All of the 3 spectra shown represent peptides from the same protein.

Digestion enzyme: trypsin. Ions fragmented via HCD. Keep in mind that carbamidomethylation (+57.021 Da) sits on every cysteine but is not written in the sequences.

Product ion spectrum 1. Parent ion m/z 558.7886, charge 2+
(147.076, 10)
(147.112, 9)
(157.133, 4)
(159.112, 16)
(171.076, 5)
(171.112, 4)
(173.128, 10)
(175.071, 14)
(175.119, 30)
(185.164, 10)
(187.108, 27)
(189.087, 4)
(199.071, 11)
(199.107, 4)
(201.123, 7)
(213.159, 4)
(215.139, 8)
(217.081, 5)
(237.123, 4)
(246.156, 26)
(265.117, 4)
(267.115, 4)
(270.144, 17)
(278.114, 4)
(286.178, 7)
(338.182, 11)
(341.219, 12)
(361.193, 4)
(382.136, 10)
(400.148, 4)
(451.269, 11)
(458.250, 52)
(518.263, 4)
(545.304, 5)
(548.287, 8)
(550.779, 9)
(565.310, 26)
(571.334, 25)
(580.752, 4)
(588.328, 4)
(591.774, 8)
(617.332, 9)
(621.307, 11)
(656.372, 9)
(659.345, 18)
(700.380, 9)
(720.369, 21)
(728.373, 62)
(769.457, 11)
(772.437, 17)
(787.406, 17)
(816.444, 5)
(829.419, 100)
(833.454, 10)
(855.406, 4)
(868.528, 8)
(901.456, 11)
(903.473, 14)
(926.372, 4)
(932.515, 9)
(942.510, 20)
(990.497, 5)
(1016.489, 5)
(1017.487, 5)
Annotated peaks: 175.119 = y1 +R | 338.182 = y2 +Y | 451.269 = y3 +L | 565.310 = y4 +N | 728.373 = y5 +Y | 829.419 = y6 +T | 942.510 = y7 +L | 175.071 = b2 +SS | 548.287 = y4-NH3 | 270.144 = b3-H2O | 147.076 = a2
Call: SSLTYNLYR, probability 99%

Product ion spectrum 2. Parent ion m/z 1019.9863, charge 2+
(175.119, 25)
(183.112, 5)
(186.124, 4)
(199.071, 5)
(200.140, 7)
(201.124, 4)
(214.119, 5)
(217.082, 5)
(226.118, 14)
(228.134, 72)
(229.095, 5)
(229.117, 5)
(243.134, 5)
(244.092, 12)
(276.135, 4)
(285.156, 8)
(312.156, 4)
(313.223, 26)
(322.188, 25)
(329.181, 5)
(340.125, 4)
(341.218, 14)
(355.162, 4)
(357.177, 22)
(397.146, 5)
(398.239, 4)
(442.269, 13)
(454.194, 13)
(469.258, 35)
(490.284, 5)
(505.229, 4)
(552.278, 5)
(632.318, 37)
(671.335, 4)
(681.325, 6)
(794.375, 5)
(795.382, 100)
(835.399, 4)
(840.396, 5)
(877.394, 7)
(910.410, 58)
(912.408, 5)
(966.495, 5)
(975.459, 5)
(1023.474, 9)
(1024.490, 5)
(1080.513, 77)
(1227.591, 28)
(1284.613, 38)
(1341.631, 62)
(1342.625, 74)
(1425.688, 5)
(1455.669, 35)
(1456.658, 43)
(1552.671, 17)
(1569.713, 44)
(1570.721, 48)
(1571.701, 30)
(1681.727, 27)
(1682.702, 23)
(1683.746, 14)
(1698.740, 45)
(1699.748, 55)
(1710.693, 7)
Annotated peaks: 175.119 = y1 +R | 322.188 = y2 +F | 469.258 = y3 +F | 632.318 = y4 +Y | 795.382 = y5 +Y | 910.410 = y6 +D | 1080.513 = y8 +GI | 1227.591 = y9 +F | 1284.613 = y10 +G | 1341.631 = y11 +G | 1455.669 = y12 +N | 1569.713 = y13 +N | 1698.740 = y14 +E | 228.134 = b3 +GGL | 341.218 = b4 +I | 1570.721 = b15 | 1552.671 = y13-NH3 | 1681.727 = y14-NH3 | 681.325 = b7-NH3 | 794.375 = b9-H2O | 200.140 = a3 | 313.223 = a4 | 201.124 = internal ID-CO | 229.095 = internal NN | 229.117 = internal ID | 243.134 = internal IE | 244.092 = internal EN | 357.177 = internal IEN | 1342.625 = y11 iso1 | 1699.748 = y14 iso1
Call: GGLIENNGGFGIDYYFFR, probability 99%

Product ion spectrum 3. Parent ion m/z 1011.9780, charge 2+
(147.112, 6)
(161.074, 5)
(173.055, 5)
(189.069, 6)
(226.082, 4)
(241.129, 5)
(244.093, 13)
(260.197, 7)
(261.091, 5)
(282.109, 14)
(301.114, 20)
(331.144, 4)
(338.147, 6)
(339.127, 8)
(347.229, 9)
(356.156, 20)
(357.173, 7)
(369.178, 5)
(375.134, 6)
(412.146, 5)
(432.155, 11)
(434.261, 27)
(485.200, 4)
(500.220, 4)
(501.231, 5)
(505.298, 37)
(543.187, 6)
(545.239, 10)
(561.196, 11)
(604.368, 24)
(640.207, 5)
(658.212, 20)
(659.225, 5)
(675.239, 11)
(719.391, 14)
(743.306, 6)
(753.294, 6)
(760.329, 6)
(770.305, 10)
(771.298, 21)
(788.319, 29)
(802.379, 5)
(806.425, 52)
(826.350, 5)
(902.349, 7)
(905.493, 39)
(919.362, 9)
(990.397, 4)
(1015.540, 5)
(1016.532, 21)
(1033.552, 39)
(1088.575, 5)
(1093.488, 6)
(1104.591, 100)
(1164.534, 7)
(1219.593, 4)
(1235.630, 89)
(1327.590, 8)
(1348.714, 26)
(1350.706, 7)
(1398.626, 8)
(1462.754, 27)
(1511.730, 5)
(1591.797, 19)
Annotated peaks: 147.112 = y1 +K | 260.197 = y2 +L | 347.229 = y3 +S | 434.261 = y4 +S | 505.298 = y5 +A | 604.368 = y6 +V | 719.391 = y7 +D | 806.425 = y8 +S | 905.493 = y9 +V | 1033.552 = y10 +Q | 1104.591 = y11 +A | 1235.630 = y12 +M | 1348.714 = y13 +L | 1462.754 = y14 +N | 1591.797 = y15 +E | 173.055 = b2 +DG | 244.093 = b3 +A | 301.114 = b4 +G | 432.155 = b5 +M | 561.196 = b6 +E | 675.239 = b7 +N | 788.319 = b8 +L | 919.362 = b9 +M | 990.397 = b10 +A | 1015.540 = y10-H2O | 1016.532 = y10-NH3 | 226.082 = b3-H2O | 543.187 = b6-H2O | 658.212 = b7-NH3 | 770.305 = b8-H2O | 771.298 = b8-NH3 | 760.329 = a8 | 161.074 = internal GM-CO | 189.069 = internal GM | 261.091 = internal ME | 331.144 = internal MAQ | 375.134 = internal MEN
Call: DGAGMENLMAQVSDVASSLK, probability 99%

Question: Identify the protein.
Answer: Organic solvent ABC transporter substrate-binding protein (B9G79_03770, A0A1Z3N5J6, Bdellovibrio bacteriovorus).

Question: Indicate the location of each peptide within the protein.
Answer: DGAGMENLMAQVSDVASSLK (132-151), GGLIENNGGFGIDYYFFR (372-389), SSLTYNLYR (408-416).

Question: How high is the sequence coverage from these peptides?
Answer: Residues covered: 47; residues in the protein: 458; coverage: 10%.